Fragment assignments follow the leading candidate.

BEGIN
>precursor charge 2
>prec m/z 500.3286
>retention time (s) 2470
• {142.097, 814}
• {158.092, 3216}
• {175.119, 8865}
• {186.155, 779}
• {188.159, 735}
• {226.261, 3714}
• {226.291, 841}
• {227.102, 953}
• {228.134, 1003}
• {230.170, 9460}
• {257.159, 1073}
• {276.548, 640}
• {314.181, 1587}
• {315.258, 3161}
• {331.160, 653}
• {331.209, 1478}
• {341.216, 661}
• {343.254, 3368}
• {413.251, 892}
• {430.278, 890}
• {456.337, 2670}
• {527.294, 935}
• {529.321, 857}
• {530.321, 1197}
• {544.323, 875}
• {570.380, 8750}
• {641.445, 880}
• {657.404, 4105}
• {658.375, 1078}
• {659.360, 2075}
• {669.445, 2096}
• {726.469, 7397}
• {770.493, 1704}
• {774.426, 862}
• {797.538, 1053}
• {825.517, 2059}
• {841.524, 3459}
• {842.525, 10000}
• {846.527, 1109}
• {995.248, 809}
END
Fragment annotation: y1 (175.119); y3 (331.209); y4 (430.278); y5 (544.323); y6 (657.404); b1 (343.254); b2 (456.337); b3 (570.380); b4 (669.445); b5 (726.469); y1-NH3 (158.092); y2-NH3 (257.159); y3-NH3 (314.181); y4-NH3 (413.251); y5-NH3 (527.294); a1 (315.258); LN internal (228.134); intact tag (230.170)
Leading candidate: [TMT6plex]-LLNVGVR
Est. probability: 99%
Close rivals: none
Modified residues: a TMT 6/10/11-plex tag on the N-terminus
Calculated mass: 998.6440 Da
Precursor error: -1.3 ppm
Backbone bonds with an ion: 6 of 6
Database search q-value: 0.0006
From protein: Beta-1,4-galactosyltransferase 3 (B4GALT3, O60512)
Organism: Homo sapiens
Neutral mass: 998.643 Da
Order taken from the database: none

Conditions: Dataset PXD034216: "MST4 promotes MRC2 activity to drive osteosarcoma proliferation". Sample source (organism): Homo sapiens. Experimental condition: strain: SaOS-2; material: osteosarcoma cells; tmt mix: MST4 overexpression and empty vector control, three replicates each. Proteolysis: trypsin. Instrument: Orbitrap Fusion, HCD.